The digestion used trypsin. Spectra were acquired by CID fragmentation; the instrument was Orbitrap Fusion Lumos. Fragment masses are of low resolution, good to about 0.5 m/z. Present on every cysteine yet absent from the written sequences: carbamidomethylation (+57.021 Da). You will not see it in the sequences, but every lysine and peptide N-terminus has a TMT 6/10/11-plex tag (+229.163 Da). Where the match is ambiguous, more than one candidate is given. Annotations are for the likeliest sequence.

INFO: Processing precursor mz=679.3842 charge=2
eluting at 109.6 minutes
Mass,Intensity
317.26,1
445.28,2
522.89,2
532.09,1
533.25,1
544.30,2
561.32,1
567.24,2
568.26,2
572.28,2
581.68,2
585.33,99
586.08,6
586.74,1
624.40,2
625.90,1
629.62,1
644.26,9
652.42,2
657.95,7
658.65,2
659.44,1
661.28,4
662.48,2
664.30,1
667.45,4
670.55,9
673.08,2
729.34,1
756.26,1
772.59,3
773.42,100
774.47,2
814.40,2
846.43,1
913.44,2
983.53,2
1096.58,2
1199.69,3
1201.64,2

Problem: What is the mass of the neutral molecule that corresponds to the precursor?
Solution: M = (m/z − 1.00728) × 2 = 1356.754 Da.

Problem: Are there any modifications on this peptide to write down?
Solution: No modifications to list.

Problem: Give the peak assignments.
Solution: y5 (585.33), b5 (773.42), b7 (983.53), parent-H2O 2+ (670.55), b5 iso1 (774.47)

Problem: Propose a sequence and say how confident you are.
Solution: SQVNDPLISR
How sure: 0.99

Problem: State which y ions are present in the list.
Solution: y5.